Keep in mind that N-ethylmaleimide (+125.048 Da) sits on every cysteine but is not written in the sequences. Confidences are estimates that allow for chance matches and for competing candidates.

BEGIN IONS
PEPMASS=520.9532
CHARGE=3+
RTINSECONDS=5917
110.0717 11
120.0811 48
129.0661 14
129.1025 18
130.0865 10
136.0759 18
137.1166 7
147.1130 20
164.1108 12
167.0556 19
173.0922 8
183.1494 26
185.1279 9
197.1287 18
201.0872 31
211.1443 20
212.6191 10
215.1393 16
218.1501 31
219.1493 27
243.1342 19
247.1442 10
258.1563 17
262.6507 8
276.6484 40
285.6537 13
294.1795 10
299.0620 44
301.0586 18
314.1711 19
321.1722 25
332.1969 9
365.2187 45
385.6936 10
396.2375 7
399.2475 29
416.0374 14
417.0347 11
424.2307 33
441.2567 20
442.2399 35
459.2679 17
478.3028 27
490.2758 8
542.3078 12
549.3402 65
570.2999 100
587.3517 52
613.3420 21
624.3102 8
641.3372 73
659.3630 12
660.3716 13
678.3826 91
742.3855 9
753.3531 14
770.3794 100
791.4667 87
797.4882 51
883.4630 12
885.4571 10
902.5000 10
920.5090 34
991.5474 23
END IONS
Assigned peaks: 147.1130 [y1+]; 218.1501 [y2+]; 365.2187 [y3+]; 478.3028 [y4+]; 549.3402 [y5+]; 678.3826 [y6+]; 791.4667 [y7+]; 396.2375 [y7++]; 920.5090 [y8+]; 991.5474 [y9+]; 258.1563 [b2+]; 442.2399 [b4+]; 570.2999 [b5+]; 285.6537 [b5++]; 641.3372 [b6+]; 321.1722 [b6++]; 770.3794 [b7+]; 385.6936 [b7++]; 883.4630 [b8+]; 129.1025 [y1-H2O+]; 130.0865 [y1-NH3+]; 660.3716 [y6-H2O+]; 902.5000 [y8-H2O+]; 424.2307 [b4-H2O+]; 212.6191 [b4-H2O++]; 276.6484 [b5-H2O++]; 624.3102 [b6-NH3+]; 753.3531 [b7-NH3+]; 542.3078 [a5+]; 613.3420 [a6+]; 742.3855 [a7+]; 173.0922 [AE-CO internal]; 185.1279 [AL internal]; 201.0872 [AE internal]; 215.1393 [EL-CO internal]; 243.1342 [EL internal]; 314.1711 [AEL internal]; 332.1969 [ALF internal]; 120.0811 [imm F]
Candidates:
1. RTPSQAELEALFAK (very high, 99%)
Molecular formula: C69H113N19O22; Calculated mass: 1559.8308 Da; Mass error: +4.5 ppm; Share of listed intensity explained: 71%; Precursor neutral mass: 1559.838 Da; Order not fixed by the main ion series: R1-T2, P3-S4

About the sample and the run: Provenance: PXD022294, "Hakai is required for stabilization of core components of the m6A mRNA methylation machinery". Organism: Drosophila melanogaster. Recorded for this sample: strain: S2R+; material: cells; silac mix: Hakai knockdown (heavy) vs lacZ control knockdown (light), forward. The peptides result from digestion with trypsin. Peptides were fragmented with HCD and the spectra were recorded on Q Exactive Plus.